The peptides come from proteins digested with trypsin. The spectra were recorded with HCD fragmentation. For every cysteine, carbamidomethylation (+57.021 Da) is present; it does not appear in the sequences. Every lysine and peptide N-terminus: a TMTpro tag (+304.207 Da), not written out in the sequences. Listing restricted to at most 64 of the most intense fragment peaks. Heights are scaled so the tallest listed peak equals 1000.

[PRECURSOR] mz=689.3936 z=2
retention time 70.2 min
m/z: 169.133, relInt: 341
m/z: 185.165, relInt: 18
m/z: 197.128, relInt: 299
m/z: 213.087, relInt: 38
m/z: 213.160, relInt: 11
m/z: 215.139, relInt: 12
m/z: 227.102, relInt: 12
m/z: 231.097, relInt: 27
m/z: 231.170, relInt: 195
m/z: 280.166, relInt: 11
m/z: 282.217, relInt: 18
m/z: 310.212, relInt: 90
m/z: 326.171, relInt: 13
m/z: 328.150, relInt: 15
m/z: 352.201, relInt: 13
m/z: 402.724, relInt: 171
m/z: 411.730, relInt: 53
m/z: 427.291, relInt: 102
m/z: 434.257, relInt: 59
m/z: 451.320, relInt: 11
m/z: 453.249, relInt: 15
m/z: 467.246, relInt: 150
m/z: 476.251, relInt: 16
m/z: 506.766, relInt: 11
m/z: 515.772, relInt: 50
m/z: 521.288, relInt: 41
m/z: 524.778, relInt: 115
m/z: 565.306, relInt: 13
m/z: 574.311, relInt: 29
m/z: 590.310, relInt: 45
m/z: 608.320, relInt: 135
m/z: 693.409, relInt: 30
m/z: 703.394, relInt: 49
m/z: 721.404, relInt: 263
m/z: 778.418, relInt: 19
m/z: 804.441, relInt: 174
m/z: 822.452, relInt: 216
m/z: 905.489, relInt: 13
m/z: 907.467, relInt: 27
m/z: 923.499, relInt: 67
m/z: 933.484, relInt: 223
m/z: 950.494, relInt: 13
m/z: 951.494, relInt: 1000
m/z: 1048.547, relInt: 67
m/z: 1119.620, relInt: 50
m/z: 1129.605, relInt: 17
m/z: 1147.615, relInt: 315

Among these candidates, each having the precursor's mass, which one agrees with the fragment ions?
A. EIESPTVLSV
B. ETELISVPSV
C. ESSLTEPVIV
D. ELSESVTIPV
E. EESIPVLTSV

Answer: C
b and y ions matched: 1 for A, 1 for B, 10 for C, 2 for D and 1 for E.

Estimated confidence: 0.99
Fragment annotation: 169.13 -> int PV-CO, 197.13 -> int PV, 213.09 -> int TE-H2O, 213.16 -> y2-H2O+, 215.14 -> int LT, 227.10 -> int EP, 231.10 -> int TE, 231.17 -> y2+, 310.21 -> int PVI, 326.17 -> int EPV, 328.15 -> int TEP, 427.29 -> y4+, 434.26 -> b1+, 521.29 -> b2+, 590.31 -> b3-H2O+, 608.32 -> b3+, 693.41 -> a4+, 703.39 -> b4-H2O+, 721.40 -> b4+, 804.44 -> b5-H2O+, 822.45 -> b5+, 923.50 -> a6+, 933.48 -> b6-H2O+, 951.49 -> b6+, 1048.55 -> b7+, 1119.62 -> a8+, 1129.61 -> b8-H2O+, 1147.62 -> b8+